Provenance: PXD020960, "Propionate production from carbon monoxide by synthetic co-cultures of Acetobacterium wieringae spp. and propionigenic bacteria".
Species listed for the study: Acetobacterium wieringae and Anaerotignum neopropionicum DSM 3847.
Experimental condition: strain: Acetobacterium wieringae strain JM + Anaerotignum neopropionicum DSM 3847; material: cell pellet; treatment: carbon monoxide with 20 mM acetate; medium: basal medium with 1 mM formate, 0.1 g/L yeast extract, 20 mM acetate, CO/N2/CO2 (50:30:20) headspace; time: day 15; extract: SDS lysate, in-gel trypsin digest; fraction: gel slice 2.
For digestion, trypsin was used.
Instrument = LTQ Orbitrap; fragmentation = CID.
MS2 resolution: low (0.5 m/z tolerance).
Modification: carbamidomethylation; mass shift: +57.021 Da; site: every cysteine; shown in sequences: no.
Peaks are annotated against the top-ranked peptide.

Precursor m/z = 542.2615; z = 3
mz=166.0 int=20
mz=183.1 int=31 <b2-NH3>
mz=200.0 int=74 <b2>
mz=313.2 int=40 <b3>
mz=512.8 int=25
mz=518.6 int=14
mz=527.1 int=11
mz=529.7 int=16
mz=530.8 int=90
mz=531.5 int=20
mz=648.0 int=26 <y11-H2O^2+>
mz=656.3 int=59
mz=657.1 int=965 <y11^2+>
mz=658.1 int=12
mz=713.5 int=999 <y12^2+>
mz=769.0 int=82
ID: AQIPETSSEYDKEK
Chance of being right: 0.60
Close rivals: -